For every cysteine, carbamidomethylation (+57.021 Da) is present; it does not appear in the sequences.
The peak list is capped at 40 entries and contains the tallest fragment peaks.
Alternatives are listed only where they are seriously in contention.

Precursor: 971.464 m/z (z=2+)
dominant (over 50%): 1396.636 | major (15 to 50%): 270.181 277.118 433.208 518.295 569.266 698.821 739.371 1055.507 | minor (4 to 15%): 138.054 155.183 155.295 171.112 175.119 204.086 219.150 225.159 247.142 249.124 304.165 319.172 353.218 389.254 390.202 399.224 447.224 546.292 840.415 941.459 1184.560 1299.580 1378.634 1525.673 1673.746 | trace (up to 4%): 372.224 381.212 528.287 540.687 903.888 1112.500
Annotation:
* 1396.636 = y(13)
* 277.118 = int. FE
* 270.181 = b(3)
* 433.208 = int. GVFE
* 698.821 = y(13)^2+
* 739.371 = y(7)
* 518.295 = a(5)
* 1055.507 = y(10)
* 304.165 = int. GVF
* 1184.560 = y(11)
* 840.415 = y(8)
* 941.459 = y(9)
* 1525.673 = y(14)
* 171.112 = b(2)
* 1299.580 = y(12)
* 249.124 = int. FE-28
* 546.292 = b(5)
* 1378.634 = y(13)-18
* 219.150 = int. VF-28
* 247.142 = int. VF
* 528.287 = b(5)-18
Putative IDs: {"IGVFEPDENTTGRLSYSG": "secure"}
Mods: none | Chemical formula: C84H128N22O31 | Theoretical neutral mass: 1940.9116 Da | Intensity explained: 74% | Cleavages seen: 10 of 17 | Neutral mass: 1940.913 Da | Order not shown by the fragments: I1-G2, G12-G18

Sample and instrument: Origin (species): Trichoplax sp. H2. Conditions of this sample: material: whole animals. Digestion of the proteins employed trypsin. Acquired on Q Exactive with HCD.